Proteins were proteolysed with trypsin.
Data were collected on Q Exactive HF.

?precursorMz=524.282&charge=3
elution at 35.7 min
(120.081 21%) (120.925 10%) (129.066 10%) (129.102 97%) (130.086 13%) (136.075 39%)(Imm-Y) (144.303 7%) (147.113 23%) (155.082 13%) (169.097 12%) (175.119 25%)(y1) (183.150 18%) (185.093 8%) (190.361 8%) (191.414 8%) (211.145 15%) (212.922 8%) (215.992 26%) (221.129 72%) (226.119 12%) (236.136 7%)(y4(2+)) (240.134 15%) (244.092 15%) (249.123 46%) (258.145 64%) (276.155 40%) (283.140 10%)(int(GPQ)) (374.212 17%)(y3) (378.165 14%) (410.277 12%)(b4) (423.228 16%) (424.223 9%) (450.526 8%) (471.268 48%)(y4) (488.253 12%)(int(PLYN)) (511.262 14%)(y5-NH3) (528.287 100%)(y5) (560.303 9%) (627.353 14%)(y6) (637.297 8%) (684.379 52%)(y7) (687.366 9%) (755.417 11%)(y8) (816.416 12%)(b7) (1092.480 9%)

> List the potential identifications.
1) KAPLYNEAGVGPQAR	0.99

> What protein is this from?
Uncharacterized protein (ALT_2405, A0AAN4PE96, Aspergillus lentulus), residues 110 to 124 (other genes whose proteins hold it: 1).

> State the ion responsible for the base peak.
The m/z 528.287 peak is y5, meaning the last 5 residues (GPQAR), charge 1+.